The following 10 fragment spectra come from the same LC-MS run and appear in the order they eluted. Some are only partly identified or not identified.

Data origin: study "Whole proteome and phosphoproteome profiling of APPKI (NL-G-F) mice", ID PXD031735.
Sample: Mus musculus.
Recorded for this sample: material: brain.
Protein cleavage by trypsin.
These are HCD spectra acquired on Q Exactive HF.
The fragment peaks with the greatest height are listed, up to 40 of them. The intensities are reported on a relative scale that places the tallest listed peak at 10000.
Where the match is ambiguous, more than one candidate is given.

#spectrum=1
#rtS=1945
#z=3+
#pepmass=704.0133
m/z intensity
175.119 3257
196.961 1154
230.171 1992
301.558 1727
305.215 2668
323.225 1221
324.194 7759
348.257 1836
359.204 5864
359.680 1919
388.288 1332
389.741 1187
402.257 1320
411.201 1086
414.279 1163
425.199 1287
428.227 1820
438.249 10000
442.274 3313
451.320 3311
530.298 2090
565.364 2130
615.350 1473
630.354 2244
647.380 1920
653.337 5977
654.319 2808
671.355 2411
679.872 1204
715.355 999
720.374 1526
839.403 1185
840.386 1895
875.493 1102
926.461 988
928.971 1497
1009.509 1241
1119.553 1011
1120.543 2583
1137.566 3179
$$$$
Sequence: [+304.2071]-HMQM[+15.9949]S[+79.9663]SQEALNK[+304.2071] at M+2
How sure: 0.15
Could also be: [+304.2071]-HM[+15.9949]QMS[+79.9663]SQEALNK[+304.2071] at M+2 0.10; [+304.2071]-HM[+15.9949]QMSS[+79.9663]QEALNK[+304.2071] at M+2 0.05
Localization is not certain.
Peak annotations for the leading candidate: tag ion at 305.215 | a1 at 414.279 | b1 at 442.274 | y1 at 451.320 | y2 at 565.364

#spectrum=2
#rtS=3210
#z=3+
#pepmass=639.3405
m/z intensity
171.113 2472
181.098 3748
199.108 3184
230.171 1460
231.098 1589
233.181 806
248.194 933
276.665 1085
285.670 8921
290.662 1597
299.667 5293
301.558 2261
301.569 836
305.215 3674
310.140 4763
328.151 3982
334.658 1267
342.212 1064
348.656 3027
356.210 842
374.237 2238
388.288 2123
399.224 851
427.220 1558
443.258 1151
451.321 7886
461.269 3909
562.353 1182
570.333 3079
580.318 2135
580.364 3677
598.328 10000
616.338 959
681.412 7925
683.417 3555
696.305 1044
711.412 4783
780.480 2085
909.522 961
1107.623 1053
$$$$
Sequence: [+304.2071]-S[+79.9663]SHLPTEVTEK[+304.2071]
How sure: 0.85
Could also be: [+304.2071]-SS[+79.9663]HLPTEVTEK[+304.2071] 0.15
Localization is not certain.
Bond coverage: 7 of 10
Peak annotations for the leading candidate: internal PT-CO at 171.113 | internal PT-H2O at 181.098 | internal PT at 199.108 | internal TE at 231.098 | b3-H3PO4++ at 299.667 | tag ion at 305.215 | internal PTE-H2O at 310.140 | internal PTE at 328.151 | b3++ at 348.656 | b4-H3PO4++ at 356.210 | internal PTEV at 427.220 | y1 at 451.321 | b2-H3PO4 at 461.269 | y2-H2O at 562.353 | y2 at 580.364 | b3-H3PO4 at 598.328 | y3 at 681.412 | b3 at 696.305 | b4-H3PO4 at 711.412 | y4 at 780.480 | y5 at 909.522 | y7 at 1107.623

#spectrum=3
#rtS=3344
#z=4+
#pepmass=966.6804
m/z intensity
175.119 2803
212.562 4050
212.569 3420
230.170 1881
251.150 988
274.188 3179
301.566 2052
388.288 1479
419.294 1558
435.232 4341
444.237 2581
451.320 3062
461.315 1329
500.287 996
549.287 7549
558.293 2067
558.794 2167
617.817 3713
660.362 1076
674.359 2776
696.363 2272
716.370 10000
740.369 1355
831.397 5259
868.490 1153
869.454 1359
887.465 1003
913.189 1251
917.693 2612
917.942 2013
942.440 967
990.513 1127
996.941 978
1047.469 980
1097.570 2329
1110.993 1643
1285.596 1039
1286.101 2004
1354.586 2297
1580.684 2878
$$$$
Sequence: [+304.2071]-GGWHSLC[+58.0055]IQEVFPEDTGTYTC[+58.0055]EAWN[+0.9840]SAGEVR
How sure: 0.30
Could also be: [+304.2071]-GGWHSLC[+58.0055]IQ[+0.9840]EVFPEDTGTYTC[+58.0055]EAWNSAGEVR 0.10; [+304.2071]-GGWHSLC[+58.0055]IQEVFPEDTGTYTC[+58.0055]EAWNSAGEVR at M+1 0.10
A deamidated peptide is hard to tell from a heavier isotope of the unmodified one.
Peak annotations for the leading candidate: y1 at 175.119 | y2 at 274.188

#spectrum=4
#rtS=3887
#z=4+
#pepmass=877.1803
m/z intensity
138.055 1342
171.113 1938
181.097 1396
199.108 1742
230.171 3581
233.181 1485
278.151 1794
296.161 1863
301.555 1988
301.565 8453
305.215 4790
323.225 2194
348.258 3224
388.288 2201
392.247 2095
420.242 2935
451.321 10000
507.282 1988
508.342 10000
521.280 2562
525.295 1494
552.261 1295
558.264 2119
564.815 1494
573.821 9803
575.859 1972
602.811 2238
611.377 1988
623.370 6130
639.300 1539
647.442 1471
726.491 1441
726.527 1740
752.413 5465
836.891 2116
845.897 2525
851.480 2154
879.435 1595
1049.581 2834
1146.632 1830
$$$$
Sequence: [+304.2071]-RNSGANHYSSDS[+79.9663]QLAEGVTPPTVEDGK[+304.2071] at M+1
How sure: 0.35
Could also be: [+304.2071]-RNSGANHYSS[+79.9663]DSQLAEGVTPPTVEDGK[+304.2071] at M+1 0.30; [+304.2071]-RNSGANHYS[+79.9663]SDSQLAEGVTPPTVEDGK[+304.2071] at M+1 0.20
Localization is not certain.
Peak annotations for the leading candidate: internal TP-CO at 171.113 | internal TP-H2O at 181.097 | internal TP at 199.108 | internal TPP-H2O at 278.151 | internal TPP at 296.161 | tag ion at 305.215 | y1 at 451.321 | y2 at 508.342 | b7++ at 521.280 | y7++ at 525.295 | y8-H2O++ at 564.815 | y8++ at 573.821 | b8++ at 602.811 | y3 at 623.370 | internal PPTVED at 639.300 | y4 at 752.413 | b13-H3PO4++ at 845.897 | y5 at 851.480 | y7 at 1049.581 | y8 at 1146.632

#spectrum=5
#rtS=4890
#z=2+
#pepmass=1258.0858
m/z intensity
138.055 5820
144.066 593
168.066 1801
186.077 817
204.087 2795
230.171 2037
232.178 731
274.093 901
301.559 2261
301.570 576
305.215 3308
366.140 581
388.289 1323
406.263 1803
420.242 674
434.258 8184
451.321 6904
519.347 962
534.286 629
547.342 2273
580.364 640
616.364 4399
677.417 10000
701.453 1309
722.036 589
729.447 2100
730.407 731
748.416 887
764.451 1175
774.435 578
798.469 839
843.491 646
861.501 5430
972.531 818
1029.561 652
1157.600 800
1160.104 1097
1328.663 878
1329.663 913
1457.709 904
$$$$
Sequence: [+304.2071]-ELS[+79.9663]LS[+79.9663]TEEGNEPSPEK[+304.2071] at M+1
How sure: 0.50
Could also be: [+304.2071]-ELS[+79.9663]LST[+79.9663]EEGNEPSPEK[+304.2071] at M+1 0.40; [+304.2071]-ELSLS[+79.9663]T[+79.9663]EEGNEPSPEK[+304.2071] at M+1 0.05
Localization is not certain.
Peak annotations for the leading candidate: tag ion at 305.215 | a1 at 406.263 | b1 at 434.258 | y1 at 451.321 | a2 at 519.347 | b2 at 547.342 | y2 at 580.364 | b3-H3PO4 at 616.364 | y3 at 677.417 | b4-H3PO4 at 729.447 | y4 at 764.451 | y5-H2O at 843.491 | y5 at 861.501 | y6-H2O at 972.531

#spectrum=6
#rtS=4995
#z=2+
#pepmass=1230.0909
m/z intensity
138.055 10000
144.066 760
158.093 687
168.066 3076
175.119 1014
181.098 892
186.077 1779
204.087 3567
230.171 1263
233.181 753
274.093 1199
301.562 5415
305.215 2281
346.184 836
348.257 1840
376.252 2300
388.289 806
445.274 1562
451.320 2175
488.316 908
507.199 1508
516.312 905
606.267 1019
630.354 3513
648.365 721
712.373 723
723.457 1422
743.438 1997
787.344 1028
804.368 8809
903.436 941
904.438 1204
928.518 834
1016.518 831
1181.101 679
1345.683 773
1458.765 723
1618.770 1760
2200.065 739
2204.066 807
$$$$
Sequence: [+304.2071]-AS[+79.9663]ANLGQGSGSQLVPTVC[+58.0055]NGR at M+1
How sure: 0.90
Peak annotations: y1-NH3 at 158.093 | y1 at 175.119 | tag ion at 305.215 | y3 at 346.184 | a1 at 348.257 | b1 at 376.252 | b2-H3PO4 at 445.274 | y4 at 507.199 | b3-H3PO4 at 516.312 | y5 at 606.267 | b4-H3PO4 at 630.354 | b5-H3PO4 at 743.438 | y7-NH3 at 787.344 | y7 at 804.368 | y8 at 903.436 | y8 iso1 at 904.438 | b7-H3PO4 at 928.518 | y9 at 1016.518

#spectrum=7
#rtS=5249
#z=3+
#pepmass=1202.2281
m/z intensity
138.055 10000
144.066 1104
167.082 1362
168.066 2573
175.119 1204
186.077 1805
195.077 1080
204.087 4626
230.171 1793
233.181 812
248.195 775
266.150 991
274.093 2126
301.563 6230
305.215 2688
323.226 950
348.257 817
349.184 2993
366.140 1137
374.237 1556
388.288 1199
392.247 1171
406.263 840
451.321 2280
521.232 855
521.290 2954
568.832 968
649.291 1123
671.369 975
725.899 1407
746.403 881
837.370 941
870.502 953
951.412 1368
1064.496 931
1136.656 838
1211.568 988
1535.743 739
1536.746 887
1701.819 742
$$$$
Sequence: [+304.2071]-TN[+0.9840]GK[+304.2071]GS[+79.9663]PEEQS[+79.9663]PSPVQFINSTGAGDSSR at M+1
How sure: 0.90
Bond coverage: 11 of 27
Peak annotations: y1 at 175.119 | tag ion at 305.215 | y3 at 349.184 | b1 at 406.263 | y5 at 521.232 | b2 at 521.290 | b6-H3PO4++ at 568.832 | y7 at 649.291 | b9-H3PO4++ at 746.403 | y9 at 837.370 | y10 at 951.412 | y11 at 1064.496 | b6-H3PO4 at 1136.656 | y12 at 1211.568 | y15 at 1535.743 | y15 iso1 at 1536.746 | y17-H2O at 1701.819

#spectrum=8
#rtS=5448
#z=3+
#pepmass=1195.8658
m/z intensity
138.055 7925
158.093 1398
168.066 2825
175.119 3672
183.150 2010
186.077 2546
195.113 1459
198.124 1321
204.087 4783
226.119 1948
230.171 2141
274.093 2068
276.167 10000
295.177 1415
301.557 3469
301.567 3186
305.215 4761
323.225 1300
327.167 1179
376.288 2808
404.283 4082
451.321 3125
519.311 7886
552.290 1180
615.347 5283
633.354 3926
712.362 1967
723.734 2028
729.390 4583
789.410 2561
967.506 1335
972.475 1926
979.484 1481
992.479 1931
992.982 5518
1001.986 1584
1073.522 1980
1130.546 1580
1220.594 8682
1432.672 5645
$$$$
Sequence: [+304.2071]-VDNSS[+79.9663]LTGESEPQTRS[+79.9663]PDFTNENPLETR at M+1
How sure: 0.35
Could also be: [+304.2071]-VDNS[+79.9663]SLTGESEPQTRS[+79.9663]PDFTNENPLETR at M+1 0.30; [+304.2071]-VDNSSLT[+79.9663]GESEPQTRS[+79.9663]PDFTNENPLETR at M+1 0.10
Localization is not certain.
Peak annotations for the leading candidate: y1-NH3 at 158.093 | y1 at 175.119 | internal PQ-CO at 198.124 | internal PQ at 226.119 | y2 at 276.167 | tag ion at 305.215 | internal PQT at 327.167 | a1 at 376.288 | b1 at 404.283 | b2 at 519.311 | y5 at 615.347 | b3 at 633.354 | y6-NH3 at 712.362 | y6 at 729.390 | b5-H3PO4 at 789.410 | y8 at 972.475 | y17-H3PO4++ at 992.479 | y17-H3PO4++ iso1 at 992.982 | y9 at 1073.522 | y10 at 1220.594 | y12 at 1432.672

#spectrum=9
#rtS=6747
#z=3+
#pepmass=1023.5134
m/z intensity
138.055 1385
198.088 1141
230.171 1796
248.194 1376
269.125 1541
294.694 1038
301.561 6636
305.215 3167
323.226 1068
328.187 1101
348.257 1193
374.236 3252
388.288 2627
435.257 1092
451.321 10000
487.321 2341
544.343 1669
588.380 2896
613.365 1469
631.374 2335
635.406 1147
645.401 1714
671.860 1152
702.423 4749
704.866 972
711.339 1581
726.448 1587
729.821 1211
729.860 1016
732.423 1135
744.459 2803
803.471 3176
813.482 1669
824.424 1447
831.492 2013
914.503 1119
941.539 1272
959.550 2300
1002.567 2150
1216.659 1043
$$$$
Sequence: [+304.2071]-S[+79.9663]LGSLSQGS[+79.9663]ANATVLDVAQTGGHK[+304.2071] at M+2
How sure: 0.50
Could also be: [+304.2071]-S[+79.9663]LGSLSQGSANAT[+79.9663]VLDVAQTGGHK[+304.2071] at M+2 0.45
Localization is not certain.
Peak annotations for the leading candidate: y2++ at 294.694 | tag ion at 305.215 | internal VLD at 328.187 | y1 at 451.321 | b2-H3PO4 at 487.321 | b3-H3PO4 at 544.343 | y2 at 588.380 | b4-H3PO4 at 631.374 | y3 at 645.401 | y4 at 702.423 | b4-H2O at 711.339 | b5-H3PO4 at 744.459 | y5 at 803.471 | b5-H2O at 824.424 | b6-H3PO4 at 831.492 | y6-NH3 at 914.503 | b7-H3PO4 at 959.550 | y7 at 1002.567 | y9 at 1216.659

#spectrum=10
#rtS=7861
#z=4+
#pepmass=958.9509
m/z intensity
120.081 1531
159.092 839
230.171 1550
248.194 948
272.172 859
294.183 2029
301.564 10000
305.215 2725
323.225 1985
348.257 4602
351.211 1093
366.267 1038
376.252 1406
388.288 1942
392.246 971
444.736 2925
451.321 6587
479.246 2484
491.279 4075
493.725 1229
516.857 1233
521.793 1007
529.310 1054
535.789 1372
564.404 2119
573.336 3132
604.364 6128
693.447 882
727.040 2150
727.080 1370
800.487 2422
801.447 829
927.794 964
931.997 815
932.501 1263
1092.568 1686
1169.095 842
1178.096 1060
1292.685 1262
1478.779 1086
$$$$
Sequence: [+304.2071]-RGS[+79.9663]WDS[+79.9663]LPDTSSTDRLDSVSIGSFLDTVTPR at M+1
How sure: 0.20
Could also be: [+304.2071]-RGS[+79.9663]WDSLPDTS[+79.9663]STDRLDSVSIGSFLDTVTPR at M+1 0.20; [+304.2071]-RGS[+79.9663]WDSLPDTSS[+79.9663]TDRLDSVSIGSFLDTVTPR at M+1 0.20; [+304.2071]-RGS[+79.9663]WDSLPDT[+79.9663]SSTDRLDSVSIGSFLDTVTPR at M+1 0.15
Localization is not certain.
Peak annotations for the leading candidate: immonium F at 120.081 | immonium W at 159.092 | y2 at 272.172 | b3-H3PO4++ at 294.183 | tag ion at 305.215 | b5-H3PO4++ at 444.736 | b5++ at 493.725 | y5 at 573.336 | y7 at 801.447 | y17++ at 931.997 | y17++ iso1 at 932.501 | y10 at 1092.568 | y12 at 1292.685 | y14 at 1478.779